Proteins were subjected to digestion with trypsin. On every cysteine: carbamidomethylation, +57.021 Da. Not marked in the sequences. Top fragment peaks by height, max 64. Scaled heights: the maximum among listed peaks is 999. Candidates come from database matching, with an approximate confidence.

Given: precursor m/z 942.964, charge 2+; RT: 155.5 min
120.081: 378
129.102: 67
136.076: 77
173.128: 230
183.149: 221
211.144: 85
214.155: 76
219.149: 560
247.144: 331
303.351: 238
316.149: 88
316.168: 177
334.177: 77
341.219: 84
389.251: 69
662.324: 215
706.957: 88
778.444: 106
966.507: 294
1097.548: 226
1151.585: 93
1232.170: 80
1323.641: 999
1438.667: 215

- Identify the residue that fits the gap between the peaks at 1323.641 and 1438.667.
  Spacing 115.026 -> aspartate (D), residue mass 115.027.

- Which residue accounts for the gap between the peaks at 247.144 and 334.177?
  That is a gap of 87.033, so it matches serine (S) (residue mass 87.032).

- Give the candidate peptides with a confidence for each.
  FVSIDPEMGMFLELTR
Confidence: secure, 99%

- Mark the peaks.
  1323.641 is y11, 219.149 is a2, 120.081 is immonium F, 247.144 is b2, 966.507 is y8, 1097.548 is y9, 662.324 is y11 2+, 1438.667 is y12, 316.168 is b3-H2O, 778.444 is y6, 316.149 is int(SID), 334.177 is b3, 389.251 is y3

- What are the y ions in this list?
  y3, y6, y8, y9, y11 and y12.

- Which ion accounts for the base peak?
  The peak at m/z 1323.641 belongs to y11, i.e. the last 11 residues (PEMGMFLELTR), charge 1+.

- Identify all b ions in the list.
  b2 and b3.

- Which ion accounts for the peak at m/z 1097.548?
  That's y9 at m/z 1097.548, in other words the last 9 residues (MGMFLELTR), charge 1+.